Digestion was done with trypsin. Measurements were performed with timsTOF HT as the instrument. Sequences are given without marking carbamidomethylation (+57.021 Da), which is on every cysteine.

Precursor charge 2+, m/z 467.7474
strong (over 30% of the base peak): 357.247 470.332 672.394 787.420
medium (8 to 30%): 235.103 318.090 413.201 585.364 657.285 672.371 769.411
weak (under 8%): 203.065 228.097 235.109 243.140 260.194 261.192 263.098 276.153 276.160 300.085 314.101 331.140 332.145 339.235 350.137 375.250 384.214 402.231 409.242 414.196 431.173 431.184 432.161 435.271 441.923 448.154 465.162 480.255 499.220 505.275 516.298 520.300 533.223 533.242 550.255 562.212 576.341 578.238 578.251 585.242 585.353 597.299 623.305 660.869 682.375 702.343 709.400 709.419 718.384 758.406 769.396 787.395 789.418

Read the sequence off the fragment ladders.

Taking the precursor at m/z 467.7474 with its charge of 2+, we get a neutral mass of 933.480 Da.

Starting from water plus a proton (19.018), the y series reads from the C-terminus:
y2 260.194: +241.176 = tentatively K + L/I, order unknown
y3 357.247: +97.053 = P
y4 470.332: +113.085 = L/I
y5 585.364: +115.032 = D
y6 672.394: +87.030 = S
y7 787.420: +115.026 = D
From the final y ion to the whole peptide (MH+): 147.07 = F

Here is the b series, read from the N-terminus and starting from a proton (1.007):
b2 263.098: +262.091 = tentatively D + F, or M + M, order unknown
b3 350.137: +87.039 = S
b4 465.162: +115.025 = D
b5 578.251: +113.089 = L/I
The whole peptide (MH+ - H2O) lies 338.23 above the last b ion, matching an unassigned stretch

The steps fix FDSDLP{241.176}, where a mass stands for residues that they leave open. I and L are not distinguished.

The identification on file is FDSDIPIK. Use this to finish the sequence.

The gap of 241.176 is IK, calculated 241.179.
Whole peptide: calculated 933.481 Da, measured 933.480.

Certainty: almost certain
Assignments:
260.19,y2 +IK
357.25,y3 +P
470.33,y4 +I
585.36,y5 +D
672.39,y6 +S
787.42,y7 +D
263.10,b2 +FD
350.14,b3 +S
465.16,b4 +D
578.25,b5 +I
769.41,y7-H2O
657.29,b6-H2O
235.11,a2
550.26,a5
203.07,internal-DS
413.20,internal-SDIP